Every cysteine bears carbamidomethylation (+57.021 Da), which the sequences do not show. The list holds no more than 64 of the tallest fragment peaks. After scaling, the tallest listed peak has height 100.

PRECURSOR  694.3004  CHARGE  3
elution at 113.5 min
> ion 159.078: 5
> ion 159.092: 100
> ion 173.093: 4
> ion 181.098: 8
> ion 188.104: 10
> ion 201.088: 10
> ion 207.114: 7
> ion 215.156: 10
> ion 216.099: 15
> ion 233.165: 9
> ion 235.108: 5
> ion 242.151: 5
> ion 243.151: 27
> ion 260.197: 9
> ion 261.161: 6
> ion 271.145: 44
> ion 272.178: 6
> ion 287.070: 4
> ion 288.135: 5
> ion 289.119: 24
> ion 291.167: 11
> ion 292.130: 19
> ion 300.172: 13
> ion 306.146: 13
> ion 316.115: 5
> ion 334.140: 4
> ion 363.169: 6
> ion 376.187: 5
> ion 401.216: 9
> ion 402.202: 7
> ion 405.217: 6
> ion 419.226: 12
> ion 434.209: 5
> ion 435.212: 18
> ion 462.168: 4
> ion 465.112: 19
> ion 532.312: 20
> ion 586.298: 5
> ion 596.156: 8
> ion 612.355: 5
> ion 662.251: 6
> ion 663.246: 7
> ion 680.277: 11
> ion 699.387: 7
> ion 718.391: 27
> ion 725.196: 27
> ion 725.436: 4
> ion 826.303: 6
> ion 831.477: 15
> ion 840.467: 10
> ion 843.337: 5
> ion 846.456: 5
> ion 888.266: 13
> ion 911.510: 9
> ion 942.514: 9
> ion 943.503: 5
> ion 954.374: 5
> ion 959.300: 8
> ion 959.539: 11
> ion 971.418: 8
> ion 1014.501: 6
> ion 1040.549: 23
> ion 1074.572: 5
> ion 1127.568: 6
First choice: (carb)-MNCM(ox)EYAYQLWLQGSK (low, 50%); (carb)-M(ox)NCMEYAYQLWLQGSK (low, 40%)
Peak labels for the leading candidate:
y3: 291.167
y4: 419.226
y5: 532.312
y6: 718.391
y7: 831.477
y8: 959.539
b4: 596.156
b5: 725.196
b6: 888.266
b7: 959.300
y4-H2O: 401.216
y4-NH3: 402.202
y8-NH3: 942.514
int. AYQ: 363.169
int. YQL: 405.217
immonium W: 159.092

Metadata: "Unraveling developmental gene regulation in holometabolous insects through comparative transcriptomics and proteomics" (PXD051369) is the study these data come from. Source organism: Bombyx mori. Digested with trypsin. Setup: Orbitrap Exploris 480, HCD.